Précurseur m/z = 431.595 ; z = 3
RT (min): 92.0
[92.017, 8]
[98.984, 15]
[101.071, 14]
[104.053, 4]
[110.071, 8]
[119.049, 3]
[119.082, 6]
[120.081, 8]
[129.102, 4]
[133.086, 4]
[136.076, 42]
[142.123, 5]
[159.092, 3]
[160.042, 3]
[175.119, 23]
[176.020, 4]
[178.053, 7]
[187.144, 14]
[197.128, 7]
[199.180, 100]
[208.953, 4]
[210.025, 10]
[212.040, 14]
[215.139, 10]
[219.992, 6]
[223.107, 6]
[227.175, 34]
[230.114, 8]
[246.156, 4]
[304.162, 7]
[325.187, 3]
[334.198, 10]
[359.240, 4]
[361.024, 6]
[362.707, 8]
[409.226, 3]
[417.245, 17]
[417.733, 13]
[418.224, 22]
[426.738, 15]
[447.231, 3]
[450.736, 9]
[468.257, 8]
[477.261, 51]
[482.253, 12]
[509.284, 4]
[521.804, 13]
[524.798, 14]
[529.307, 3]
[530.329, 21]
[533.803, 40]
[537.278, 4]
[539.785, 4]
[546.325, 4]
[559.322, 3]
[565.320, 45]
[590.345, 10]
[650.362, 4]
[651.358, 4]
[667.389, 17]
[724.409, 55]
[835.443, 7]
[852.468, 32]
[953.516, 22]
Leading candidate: LLLTQGHLLER - 0.99
Molecular formula: C58H101N17O16 | Calculated mass: 1291.7612 Da | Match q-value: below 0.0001 | From protein: Pyoverdine synthetase D (pvdD, Q9I182) | Organism: Pseudomonas aeruginosa | Residues the ladder does not order: none
Labelled peaks:
mz,ion
175.12,y1
304.16,y2
417.25,y3
530.33,y4
667.39,y5
334.20,y5 2+
724.41,y6
362.71,y6 2+
852.47,y7
426.74,y7 2+
953.52,y8
477.26,y8 2+
533.80,y9 2+
590.35,y10 2+
227.18,b2
650.36,y5-NH3
835.44,y7-NH3
417.73,y7-H2O 2+
418.22,y7-NH3 2+
468.26,y8-H2O 2+
524.80,y9-H2O 2+
199.18,a2
187.14,int(LT-CO)
197.13,int(LT-H2O)
215.14,int(LT)
230.11,int(TQ)
101.07,Q immonium
110.07,H immonium

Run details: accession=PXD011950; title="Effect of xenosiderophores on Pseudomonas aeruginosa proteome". Sample source (organism): Pseudomonas aeruginosa PAO1. The digesting enzyme was trypsin. The data come from Q Exactive.